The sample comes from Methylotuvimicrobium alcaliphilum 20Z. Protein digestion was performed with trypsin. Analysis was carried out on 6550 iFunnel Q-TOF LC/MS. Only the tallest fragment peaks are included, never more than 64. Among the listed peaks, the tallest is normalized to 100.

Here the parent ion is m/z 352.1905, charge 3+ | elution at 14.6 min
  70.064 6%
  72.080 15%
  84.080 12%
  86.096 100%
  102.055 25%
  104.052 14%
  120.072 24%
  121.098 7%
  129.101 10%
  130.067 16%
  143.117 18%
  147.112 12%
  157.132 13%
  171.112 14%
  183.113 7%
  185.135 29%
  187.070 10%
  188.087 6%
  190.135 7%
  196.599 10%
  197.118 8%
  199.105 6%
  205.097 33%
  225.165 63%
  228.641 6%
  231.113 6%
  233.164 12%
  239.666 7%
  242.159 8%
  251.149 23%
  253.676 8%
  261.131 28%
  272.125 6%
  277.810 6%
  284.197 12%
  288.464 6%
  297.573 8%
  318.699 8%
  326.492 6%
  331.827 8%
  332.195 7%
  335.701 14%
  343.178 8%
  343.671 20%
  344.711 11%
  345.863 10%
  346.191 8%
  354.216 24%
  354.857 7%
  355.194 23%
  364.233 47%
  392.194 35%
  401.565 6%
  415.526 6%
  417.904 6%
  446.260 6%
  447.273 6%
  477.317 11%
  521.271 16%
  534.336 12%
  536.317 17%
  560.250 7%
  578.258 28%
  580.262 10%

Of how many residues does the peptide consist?
Length: 9 residues.

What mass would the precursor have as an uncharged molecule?
1053.550 Da, which is the difference m/z − 1.00728 multiplied by 3.

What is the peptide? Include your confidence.
#1 LHILGEMNK 90%

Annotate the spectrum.
84.080 → immonium K-NH3
86.096 → immonium L/I
102.055 → immonium E
104.052 → immonium M
129.101 → y1-H2O
147.112 → y1
188.087 → y3-NH3(2+)
196.599 → y3(2+)
251.149 → b2
284.197 → internal ILG
332.195 → b6(2+)
346.191 → precursor-H2O(3+)
364.233 → b3
392.194 → y3
477.317 → b4
534.336 → b5
560.250 → y5-H2O
578.258 → y5

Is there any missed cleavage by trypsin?
Missed sites: 0.